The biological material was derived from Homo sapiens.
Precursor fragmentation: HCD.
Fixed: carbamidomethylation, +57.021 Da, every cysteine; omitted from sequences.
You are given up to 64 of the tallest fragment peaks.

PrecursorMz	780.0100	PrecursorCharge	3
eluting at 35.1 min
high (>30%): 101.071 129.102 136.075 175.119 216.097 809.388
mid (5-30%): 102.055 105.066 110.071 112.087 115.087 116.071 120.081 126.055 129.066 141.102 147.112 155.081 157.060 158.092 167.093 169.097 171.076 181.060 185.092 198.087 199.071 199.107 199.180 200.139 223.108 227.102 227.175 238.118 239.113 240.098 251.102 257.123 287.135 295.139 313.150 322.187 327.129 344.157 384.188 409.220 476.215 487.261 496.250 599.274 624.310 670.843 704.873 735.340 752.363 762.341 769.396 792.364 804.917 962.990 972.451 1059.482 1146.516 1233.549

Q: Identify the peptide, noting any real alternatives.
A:
1. SQAPSQYSQQSSSYGQQSSFR (90%)

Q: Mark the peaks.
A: 101.071: immonium Q | 112.087: immonium R-NH3 | 120.081: immonium F | 136.075: immonium Y | 141.102: int. AP-CO | 158.092: y1-NH3 | 169.097: int. AP | 175.119: y1 | 185.092: int. PS | 198.087: b2-H2O | 199.071: b2-NH3 | 216.097: b2 | 223.108: int. YS-CO | 251.102: int. YS | 257.123: int. QQ | 287.135: b3 | 295.139: int. PSQ-H2O | 313.150: int. PSQ | 322.187: y2 | 344.157: int. SQQ | 384.188: b4 | 409.220: y3 | 476.215: int. PSQY | 496.250: y4 | 599.274: b6 | 624.310: y5 | 735.340: y6-NH3 | 752.363: y6 | 762.341: b7 | 792.364: y7-NH3 | 809.388: y7 | 972.451: y8 | 1059.482: y9 | 1146.516: y10 | 1233.549: y11

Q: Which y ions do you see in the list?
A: y1, y2, y3, y4, y5, y6, y7, y8, y9, y10 and y11.

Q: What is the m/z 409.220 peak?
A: The signal at m/z 409.220 is annotated y3: the last 3 residues (SFR), charge 1+.